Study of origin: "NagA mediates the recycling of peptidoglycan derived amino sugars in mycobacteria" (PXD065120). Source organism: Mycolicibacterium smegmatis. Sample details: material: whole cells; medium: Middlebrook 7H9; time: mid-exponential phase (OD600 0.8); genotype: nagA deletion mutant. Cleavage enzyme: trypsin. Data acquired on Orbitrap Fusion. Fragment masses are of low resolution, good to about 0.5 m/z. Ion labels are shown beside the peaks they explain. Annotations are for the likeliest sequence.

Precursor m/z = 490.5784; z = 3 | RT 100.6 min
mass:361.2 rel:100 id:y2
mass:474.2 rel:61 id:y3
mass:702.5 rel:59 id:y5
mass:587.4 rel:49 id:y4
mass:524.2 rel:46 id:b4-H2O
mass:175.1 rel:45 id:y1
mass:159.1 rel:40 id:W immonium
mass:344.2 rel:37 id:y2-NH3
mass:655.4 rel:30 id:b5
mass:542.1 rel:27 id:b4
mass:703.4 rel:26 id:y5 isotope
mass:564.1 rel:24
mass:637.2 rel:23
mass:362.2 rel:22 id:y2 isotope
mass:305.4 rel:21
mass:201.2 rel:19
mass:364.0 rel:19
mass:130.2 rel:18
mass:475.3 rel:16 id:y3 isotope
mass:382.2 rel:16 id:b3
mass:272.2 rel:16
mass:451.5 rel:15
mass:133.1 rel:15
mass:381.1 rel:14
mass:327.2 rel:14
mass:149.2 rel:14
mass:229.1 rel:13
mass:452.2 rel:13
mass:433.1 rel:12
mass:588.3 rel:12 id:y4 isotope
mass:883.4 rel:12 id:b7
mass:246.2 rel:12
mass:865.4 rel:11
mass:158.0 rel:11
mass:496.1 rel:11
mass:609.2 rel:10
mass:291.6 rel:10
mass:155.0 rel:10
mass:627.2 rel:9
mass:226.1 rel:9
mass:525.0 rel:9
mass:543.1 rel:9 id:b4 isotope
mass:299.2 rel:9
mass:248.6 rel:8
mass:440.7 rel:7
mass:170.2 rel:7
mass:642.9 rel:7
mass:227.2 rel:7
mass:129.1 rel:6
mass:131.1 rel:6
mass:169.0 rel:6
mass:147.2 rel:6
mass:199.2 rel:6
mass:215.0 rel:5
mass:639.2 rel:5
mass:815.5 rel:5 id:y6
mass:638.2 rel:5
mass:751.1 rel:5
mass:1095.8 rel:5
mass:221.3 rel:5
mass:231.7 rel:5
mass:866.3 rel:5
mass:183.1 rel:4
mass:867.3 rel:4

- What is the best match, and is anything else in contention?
  EDHC(cam)LLDLLWR [confident]

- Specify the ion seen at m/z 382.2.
  m/z 382.2 = b3; the first 3 residues (EDH), charge 1+.

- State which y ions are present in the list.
  y1, y2, y3, y4, y5 and y6.

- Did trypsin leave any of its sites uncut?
  None.